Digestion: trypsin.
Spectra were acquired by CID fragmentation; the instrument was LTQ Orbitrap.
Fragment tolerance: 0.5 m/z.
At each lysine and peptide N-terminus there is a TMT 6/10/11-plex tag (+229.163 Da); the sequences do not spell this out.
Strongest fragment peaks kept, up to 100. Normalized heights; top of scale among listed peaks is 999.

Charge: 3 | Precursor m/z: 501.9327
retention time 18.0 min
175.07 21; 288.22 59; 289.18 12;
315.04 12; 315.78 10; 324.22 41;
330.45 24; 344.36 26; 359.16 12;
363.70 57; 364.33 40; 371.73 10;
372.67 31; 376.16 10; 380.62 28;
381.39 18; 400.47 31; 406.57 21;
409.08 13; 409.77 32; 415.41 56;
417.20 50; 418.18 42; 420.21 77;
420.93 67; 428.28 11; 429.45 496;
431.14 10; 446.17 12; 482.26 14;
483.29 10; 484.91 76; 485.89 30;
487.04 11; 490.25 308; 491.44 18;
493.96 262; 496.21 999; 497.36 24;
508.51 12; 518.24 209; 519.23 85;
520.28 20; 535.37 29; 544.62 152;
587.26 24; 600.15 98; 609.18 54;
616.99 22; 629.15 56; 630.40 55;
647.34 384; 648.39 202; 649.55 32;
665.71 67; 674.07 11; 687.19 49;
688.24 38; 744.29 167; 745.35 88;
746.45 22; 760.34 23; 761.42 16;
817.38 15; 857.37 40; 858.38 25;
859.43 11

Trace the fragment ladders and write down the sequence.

For precursor m/z 501.9327 and charge 3+: neutral mass 1502.776 Da.

y series from the C-terminal end, starting value H2O + H+ (19.018):
y1 175.07: +156.05 = R
y2 288.22: +113.15 = L/I
y3 417.20: +128.98 = E
y4 518.24: +101.04 = T
y5 647.34: +129.10 = E
y6 760.34: +113.00 = L/I
What is left from the last y ion to MH+: 743.44 = residues not identified by this step

b series, N-terminal residue first, counted from a proton (1.007):
b(n) 600.15: +599.14 = residues not identified by this step
b(n) 687.19: +87.04 = S
b(n) 744.29: +57.10 = G
b(n) 857.37: +113.08 = L/I

Reading, N- to C-terminus: {599.14}SGLETELR (unresolved stretches are given as masses). L is written for L/I.

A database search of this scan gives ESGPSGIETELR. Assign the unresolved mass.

599.14 = (+229.16)-ESGP (calculated 599.312)
Total: 1502.778 Da calculated, 1502.776 Da from the precursor.

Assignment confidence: firm
Ion assignments: 175.07 y1 | 288.22 y2 | 417.20 y3 | 518.24 y4 | 647.34 y5 | 760.34 y6 | 380.62 y6^2 | 600.15 b4 | 687.19 b5 | 744.29 b6 | 857.37 b7 | 429.45 b7^2 | 493.96 b8^2 | 544.62 b9^2 | 496.21 precursor-H2O^3 | 519.23 y4 isotope | 648.39 y5 isotope | 745.35 b6 isotope | 858.38 b7 isotope